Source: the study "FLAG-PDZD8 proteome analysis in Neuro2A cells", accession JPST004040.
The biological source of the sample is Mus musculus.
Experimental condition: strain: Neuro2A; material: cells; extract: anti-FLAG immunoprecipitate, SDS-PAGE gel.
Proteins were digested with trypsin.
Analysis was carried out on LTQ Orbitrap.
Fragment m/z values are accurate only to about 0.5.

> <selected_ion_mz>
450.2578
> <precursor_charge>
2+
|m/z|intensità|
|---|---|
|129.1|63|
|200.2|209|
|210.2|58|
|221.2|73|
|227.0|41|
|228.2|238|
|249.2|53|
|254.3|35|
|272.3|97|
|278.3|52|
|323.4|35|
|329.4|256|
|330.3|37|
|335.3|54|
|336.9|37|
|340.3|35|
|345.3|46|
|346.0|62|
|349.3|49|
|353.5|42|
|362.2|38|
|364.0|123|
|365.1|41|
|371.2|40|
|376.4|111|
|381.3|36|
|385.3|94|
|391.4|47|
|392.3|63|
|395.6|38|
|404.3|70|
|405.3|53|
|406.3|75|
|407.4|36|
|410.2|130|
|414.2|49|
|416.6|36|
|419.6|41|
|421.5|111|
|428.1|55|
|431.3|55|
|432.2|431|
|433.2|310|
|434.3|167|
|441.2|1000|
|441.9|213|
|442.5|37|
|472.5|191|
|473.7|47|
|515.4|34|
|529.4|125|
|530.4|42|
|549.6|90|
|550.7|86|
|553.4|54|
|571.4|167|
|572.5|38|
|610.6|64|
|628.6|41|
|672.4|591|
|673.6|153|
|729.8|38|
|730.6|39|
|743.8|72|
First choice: [+57.0215]-LGTWLPR
ID confidence: 80%
Measured neutral mass: 898.501 Da
Ion assignments:
- 200.2: a2
- 210.2: b2-H2O
- 228.2: b2
- 254.3: y2-H2O
- 272.3: y2
- 329.4: b3
- 385.3: y3
- 441.2: parent-H2O^2
- 515.4: b4
- 571.4: y4
- 572.5: y4 13C
- 672.4: y5
- 673.6: y5 13C